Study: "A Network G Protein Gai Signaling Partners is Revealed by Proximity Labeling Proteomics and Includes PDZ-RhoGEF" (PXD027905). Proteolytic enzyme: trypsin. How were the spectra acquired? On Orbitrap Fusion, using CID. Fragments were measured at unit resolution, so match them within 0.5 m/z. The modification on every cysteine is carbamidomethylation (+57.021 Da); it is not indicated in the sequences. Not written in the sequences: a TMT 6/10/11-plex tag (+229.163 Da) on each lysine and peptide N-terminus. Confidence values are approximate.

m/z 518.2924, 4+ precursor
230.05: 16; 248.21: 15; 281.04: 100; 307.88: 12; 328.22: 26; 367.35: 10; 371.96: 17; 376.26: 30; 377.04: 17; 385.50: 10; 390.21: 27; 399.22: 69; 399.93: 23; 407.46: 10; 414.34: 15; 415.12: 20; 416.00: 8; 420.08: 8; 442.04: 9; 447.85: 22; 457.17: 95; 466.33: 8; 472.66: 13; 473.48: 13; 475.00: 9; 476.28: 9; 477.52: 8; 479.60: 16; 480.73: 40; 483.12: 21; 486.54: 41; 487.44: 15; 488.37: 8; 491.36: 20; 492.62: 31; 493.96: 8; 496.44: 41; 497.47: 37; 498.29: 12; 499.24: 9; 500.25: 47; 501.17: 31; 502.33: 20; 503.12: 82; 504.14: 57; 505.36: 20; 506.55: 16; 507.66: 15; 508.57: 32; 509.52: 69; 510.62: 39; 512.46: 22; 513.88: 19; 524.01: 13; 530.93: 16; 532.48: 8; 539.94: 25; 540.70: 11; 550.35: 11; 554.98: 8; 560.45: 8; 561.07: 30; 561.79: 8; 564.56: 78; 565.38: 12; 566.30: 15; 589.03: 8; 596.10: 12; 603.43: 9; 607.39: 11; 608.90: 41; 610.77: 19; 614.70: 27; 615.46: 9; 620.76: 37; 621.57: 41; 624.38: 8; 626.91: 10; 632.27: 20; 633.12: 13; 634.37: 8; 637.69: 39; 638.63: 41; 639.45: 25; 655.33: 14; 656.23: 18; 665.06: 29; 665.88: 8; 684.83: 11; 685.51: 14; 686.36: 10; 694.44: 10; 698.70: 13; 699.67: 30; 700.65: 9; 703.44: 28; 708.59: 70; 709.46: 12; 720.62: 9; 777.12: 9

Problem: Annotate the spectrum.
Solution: 390.21 -> y3, 496.44 -> b5++ or y8++, 589.03 -> y10++, 621.57 -> b7++, 637.69 -> y11++, 655.33 -> y5, 665.06 -> b8++, 708.59 -> b9++, 777.12 -> b10++

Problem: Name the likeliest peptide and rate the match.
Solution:
1. PLKPPSYSSHQQSR 0.99

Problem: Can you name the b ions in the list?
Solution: b7, b8, b9 and b10.

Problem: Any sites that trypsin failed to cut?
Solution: Missed sites: 0.